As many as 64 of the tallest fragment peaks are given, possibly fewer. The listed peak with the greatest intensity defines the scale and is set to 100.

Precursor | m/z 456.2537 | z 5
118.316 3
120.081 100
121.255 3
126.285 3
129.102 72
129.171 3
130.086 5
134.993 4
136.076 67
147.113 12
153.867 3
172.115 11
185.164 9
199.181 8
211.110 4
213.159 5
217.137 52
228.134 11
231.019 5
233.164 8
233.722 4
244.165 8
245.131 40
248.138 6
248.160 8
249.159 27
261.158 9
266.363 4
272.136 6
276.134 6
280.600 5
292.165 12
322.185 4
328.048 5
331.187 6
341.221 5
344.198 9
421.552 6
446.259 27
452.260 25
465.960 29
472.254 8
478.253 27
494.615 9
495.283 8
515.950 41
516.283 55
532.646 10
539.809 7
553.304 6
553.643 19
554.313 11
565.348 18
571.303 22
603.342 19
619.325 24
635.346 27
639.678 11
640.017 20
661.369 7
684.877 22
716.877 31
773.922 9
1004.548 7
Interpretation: MLVQFLLYKYKM[Oxidation]KEPTTK (almost certain)
Formula: C107H173N23O27S2
Monoisotopic mass: 2276.2313 Da
Precursor mass error: +0.4 ppm
Protein's organism: Homo sapiens
Identified fragments:
y1	147.11
y2	248.16
y4	446.26
y9(2+)	571.30
y10(2+)	635.35
y11(2+)	716.88
y11(3+)	478.25
y12(3+)	515.95
y13(3+)	553.64
b2	245.13
b3	344.20
b4	472.25
b5	619.33
y1-18	129.10
y1-17	130.09
y10-64(2+)	603.34
y11-64(2+)	684.88
a2	217.14
int(LV-28)	185.16
int(LV)	213.16
int(VQ)	228.13
int(FL-28)	233.16
int(QF-28)	248.14
int(FL)	261.16
int(QF)	276.13
int(YK)	292.17
imm. F	120.08
imm. Y	136.08
y12(3+) isotope	516.28

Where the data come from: Sample organism: Homo sapiens. The proteins underwent trypsin digestion. Fragmentation | HCD.